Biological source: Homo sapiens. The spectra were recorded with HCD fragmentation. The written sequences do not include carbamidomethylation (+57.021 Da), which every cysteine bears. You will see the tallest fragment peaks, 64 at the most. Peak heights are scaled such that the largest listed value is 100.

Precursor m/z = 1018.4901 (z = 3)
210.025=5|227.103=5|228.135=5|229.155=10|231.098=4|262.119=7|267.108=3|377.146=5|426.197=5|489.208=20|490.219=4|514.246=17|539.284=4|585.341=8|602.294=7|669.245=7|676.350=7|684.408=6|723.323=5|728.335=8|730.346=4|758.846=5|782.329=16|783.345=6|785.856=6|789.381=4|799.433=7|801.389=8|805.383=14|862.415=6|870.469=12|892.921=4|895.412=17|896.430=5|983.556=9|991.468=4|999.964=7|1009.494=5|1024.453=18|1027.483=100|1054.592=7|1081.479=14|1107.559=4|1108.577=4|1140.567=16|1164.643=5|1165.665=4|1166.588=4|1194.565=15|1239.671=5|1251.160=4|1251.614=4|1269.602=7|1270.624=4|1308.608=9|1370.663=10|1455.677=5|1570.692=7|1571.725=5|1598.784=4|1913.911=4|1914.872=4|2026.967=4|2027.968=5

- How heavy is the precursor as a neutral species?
  With 1.00728 as the proton mass, (m/z − 1.00728) × 3 = 3052.448 Da.

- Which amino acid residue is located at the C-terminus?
  Residue: phenylalanine (F).

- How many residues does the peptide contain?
  27 residues long.

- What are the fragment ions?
  489.208 → y4
602.294 → y5
730.346 → y6
801.389 → y7
1027.483 → y9
514.246 → y9^2
1140.567 → y10
1269.602 → y11
1370.663 → y12
1598.784 → y14
669.245 → b6
782.329 → b7
895.412 → b8
1024.453 → b9
1081.479 → b10
1194.565 → b11
1308.608 → b12
1455.677 → b13
728.335 → b13^2
1570.692 → b14
785.856 → b14^2
892.921 → b16^2
2026.967 → b18
1251.614 → y11-H2O
227.103 → int PE
228.135 → int LN
231.098 → int TE
262.119 → int NF
267.108 → int HE
377.146 → int NFN[+0.9840]
426.197 → int PEAQ
539.284 → int PEAQI
2027.968 → b18 13C

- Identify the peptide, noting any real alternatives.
  ADTHDEILEGLNFN[+0.9840]LTEIPEAQIHEGF
ID confidence: fairly confident
Runners-up: ADTHDEILEGLNFNLTEIPEAQIHEGF as its M+1 isotope (doubtful)

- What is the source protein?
  Alpha-1-antitrypsin (SERPINA1, P01009), residues 94 to 120.

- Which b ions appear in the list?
  b6, b7, b8, b9, b10, b11, b12, b13, b14, b16 and b18.

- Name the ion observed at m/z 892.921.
  The peak at m/z 892.921 is the ion b16^2, which here means the first 16 residues (ADTHDEILEGLNFNLT), charge 2+.